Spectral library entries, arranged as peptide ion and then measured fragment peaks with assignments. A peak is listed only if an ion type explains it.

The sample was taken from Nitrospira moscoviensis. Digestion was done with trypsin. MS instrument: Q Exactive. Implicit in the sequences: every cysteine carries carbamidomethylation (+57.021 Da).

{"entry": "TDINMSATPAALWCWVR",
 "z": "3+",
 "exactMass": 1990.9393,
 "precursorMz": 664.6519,
 "peaks": [[141.102,0.36,"PA-CO internal"],[159.091,0.63,"imm(W)"],[169.096,0.43,"PA internal"],[175.118,0.55,"y1"],[189.086,0.14,"a2"],[217.081,0.31,"b2"],[228.132,0.24,"IN internal"],[240.133,0.37,"PAA internal"],[246.090,0.26,"NM internal"],[274.187,0.13,"y2"],[347.115,0.14,"WC internal"],[353.217,0.12,"PAAL internal"],[444.209,0.13,"b4"],[460.265,0.23,"y3"],[620.295,0.58,"y4"],[806.370,1.00,"y5"],[816.354,0.14,"b8-H2O"],[919.454,0.35,"y6"],[990.491,0.29,"y7"],[1061.533,0.22,"y8"],[1158.583,0.33,"y9"]]}
Reliability: confident, 99%

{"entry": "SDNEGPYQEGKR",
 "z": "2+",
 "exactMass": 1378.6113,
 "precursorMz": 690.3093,
 "peaks": [[175.071,0.23,"a2"],[175.118,0.99,"y1"],[203.066,0.36,"b2"],[244.092,0.38,"NE internal"],[360.233,0.34,"y3"],[532.263,0.24,"y9++"],[617.331,0.33,"y5"],[877.433,0.82,"y7"],[934.459,1.00,"y8"]]}
Reliability: confident, 99%

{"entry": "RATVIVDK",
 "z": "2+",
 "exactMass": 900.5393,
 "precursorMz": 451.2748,
 "peaks": [[72.081,0.73,"imm(V)"],[84.081,0.59,"imm(K-NH3)"],[86.097,0.43,"imm(L/I)"],[129.102,0.64,"y1-H2O"],[130.086,0.35,"y1-NH3"],[147.112,0.71,"y1"],[244.126,0.19,"y2-H2O"],[262.138,0.50,"y2"],[428.260,0.36,"b4"],[513.346,0.33,"a5"],[541.340,1.00,"b5"],[755.433,0.33,"b7"]]}
Reliability: confident, 99%